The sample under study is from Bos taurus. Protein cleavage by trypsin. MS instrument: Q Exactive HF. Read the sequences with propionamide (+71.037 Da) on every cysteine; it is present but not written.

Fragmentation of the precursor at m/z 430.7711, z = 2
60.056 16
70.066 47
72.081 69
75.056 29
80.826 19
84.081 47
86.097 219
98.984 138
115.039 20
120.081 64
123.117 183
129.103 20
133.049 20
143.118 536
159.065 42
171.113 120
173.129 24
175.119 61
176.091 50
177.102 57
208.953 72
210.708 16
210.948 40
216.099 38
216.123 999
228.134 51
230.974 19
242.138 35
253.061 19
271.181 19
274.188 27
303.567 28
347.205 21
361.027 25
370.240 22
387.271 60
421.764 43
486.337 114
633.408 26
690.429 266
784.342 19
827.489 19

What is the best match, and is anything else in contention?
GIGFVIVR, probability 99%

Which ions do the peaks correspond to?
175.119 = y1; 274.188 = y2; 387.271 = y3; 486.337 = y4; 633.408 = y5; 690.429 = y6; 171.113 = b2; 228.134 = b3; 143.118 = a2; 421.764 = p-H2O++; 72.081 = imm(V); 86.097 = imm(L/I); 120.081 = imm(F)

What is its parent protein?
Carbonyl reductase [NADPH] 1 (CBR1, Q3SZD7), residues 16 to 23.

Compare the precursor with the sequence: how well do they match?
The expected m/z is 430.7713, making the error -0.4 ppm.

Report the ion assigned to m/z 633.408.
m/z: 633.408 | Ion: y5 | Description: the last 5 residues (FVIVR), charge 1+

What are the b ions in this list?
b2 and b3.